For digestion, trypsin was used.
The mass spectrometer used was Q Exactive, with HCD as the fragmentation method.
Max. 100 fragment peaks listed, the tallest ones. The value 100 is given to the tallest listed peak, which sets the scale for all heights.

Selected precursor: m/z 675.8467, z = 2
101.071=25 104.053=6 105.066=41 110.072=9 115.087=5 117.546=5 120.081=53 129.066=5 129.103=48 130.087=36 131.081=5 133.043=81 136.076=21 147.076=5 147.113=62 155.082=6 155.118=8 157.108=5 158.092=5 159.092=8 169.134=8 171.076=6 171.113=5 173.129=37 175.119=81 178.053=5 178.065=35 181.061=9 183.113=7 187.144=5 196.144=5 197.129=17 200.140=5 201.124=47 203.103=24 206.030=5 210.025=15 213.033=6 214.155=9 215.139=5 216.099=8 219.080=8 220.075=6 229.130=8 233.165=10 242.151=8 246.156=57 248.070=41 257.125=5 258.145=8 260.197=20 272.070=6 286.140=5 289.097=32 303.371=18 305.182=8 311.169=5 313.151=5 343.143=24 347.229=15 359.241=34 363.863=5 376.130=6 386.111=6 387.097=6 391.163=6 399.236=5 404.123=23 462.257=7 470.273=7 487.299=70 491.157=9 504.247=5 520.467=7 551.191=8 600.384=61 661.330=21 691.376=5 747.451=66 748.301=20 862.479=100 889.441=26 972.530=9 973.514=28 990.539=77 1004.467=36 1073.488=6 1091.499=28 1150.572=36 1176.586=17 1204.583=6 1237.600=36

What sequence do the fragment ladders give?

The precursor ion at m/z 675.8467 carries charge 2+, so its neutral mass is 1349.679 Da.

y-ion ladder, read starting at the C-terminus, from H2O plus a proton (19.018):
y1 175.119: +156.101 = R
y2 246.156: +71.037 = A
y3 359.241: +113.085 = L/I
y4 487.299: +128.058 = Q
y5 600.384: +113.085 = L/I
y6 747.451: +147.067 = F
y7 862.479: +115.028 = D
y8 990.539: +128.060 = Q
y9 1150.572: +160.033 = C(+57.02)
y10 1237.600: +87.028 = S
Delta (MH+ - last y): 113.09 = L/I

ISC[Carbamidomethyl]QDFIQIAR, calculated mass 1349.676 Da, is the peptide that was matched. The mass differences alone cannot distinguish L from I.

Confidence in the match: almost certain
Identified fragments:
- 101.071: imm. Q
- 120.081: imm. F
- 133.043: imm. C(cam)
- 157.108: y1-H2O
- 158.092: y1-NH3
- 173.129: a2
- 175.119: y1
- 183.113: b2-H2O
- 201.124: b2
- 214.155: IQ-CO internal
- 220.075: SC[Carbamidomethyl]-CO internal
- 229.130: y2-NH3
- 242.151: IQ internal
- 246.156: y2
- 248.070: SC[Carbamidomethyl] internal
- 289.097: C[Carbamidomethyl]Q internal
- 343.143: b3-H2O
- 359.241: y3
- 376.130: SC[Carbamidomethyl]Q internal
- 391.163: QDF internal
- 404.123: C[Carbamidomethyl]QD internal
- 470.273: y4-NH3
- 487.299: y4
- 491.157: SC[Carbamidomethyl]QD internal
- 504.247: QDFI internal
- 551.191: C[Carbamidomethyl]QDF internal
- 600.384: y5
- 747.451: y6
- 862.479: y7
- 972.530: y8-H2O
- 973.514: y8-NH3
- 990.539: y8
- 1150.572: y9
- 1237.600: y10